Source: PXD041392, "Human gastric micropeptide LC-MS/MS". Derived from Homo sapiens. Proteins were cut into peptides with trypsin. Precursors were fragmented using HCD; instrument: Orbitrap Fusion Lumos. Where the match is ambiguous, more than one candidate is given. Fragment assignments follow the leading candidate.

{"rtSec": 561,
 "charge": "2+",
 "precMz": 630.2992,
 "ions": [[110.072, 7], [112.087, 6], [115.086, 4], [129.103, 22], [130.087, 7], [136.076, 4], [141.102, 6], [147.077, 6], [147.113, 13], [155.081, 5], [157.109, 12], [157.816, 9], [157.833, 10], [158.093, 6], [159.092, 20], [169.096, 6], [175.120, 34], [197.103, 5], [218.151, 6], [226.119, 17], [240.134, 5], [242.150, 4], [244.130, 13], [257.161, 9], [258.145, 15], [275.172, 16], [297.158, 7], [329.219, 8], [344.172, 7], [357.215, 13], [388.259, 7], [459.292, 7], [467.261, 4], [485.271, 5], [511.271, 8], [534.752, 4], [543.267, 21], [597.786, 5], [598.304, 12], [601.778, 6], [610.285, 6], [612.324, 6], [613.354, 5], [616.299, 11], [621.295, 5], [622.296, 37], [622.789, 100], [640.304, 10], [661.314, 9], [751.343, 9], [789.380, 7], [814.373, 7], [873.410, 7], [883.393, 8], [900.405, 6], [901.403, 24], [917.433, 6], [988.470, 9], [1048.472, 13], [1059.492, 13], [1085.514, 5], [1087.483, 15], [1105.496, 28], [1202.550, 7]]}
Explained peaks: 147.113 -> y1; 218.151 -> y2; 661.314 -> y6; 789.380 -> y7; 917.433 -> y8; 988.470 -> y9; 1085.514 -> y10; 543.267 -> y10++; 129.103 -> y1-H2O; 130.087 -> y1-NH3; 900.405 -> y8-NH3; 534.752 -> y10-NH3++; 147.077 -> a2; 244.130 -> a3; 621.295 -> precursor-H2O++
Putative peptide: SSPAQQAENEAK - very strong, 99%
Mods: none
Monoisotopic mass: 1258.5790 Da
Matched intensity: 19%
Bond coverage: 7 of 11
Taxon: Homo sapiens
Measured neutral mass: 1258.584 Da
Stretches of unproven order: A7-E10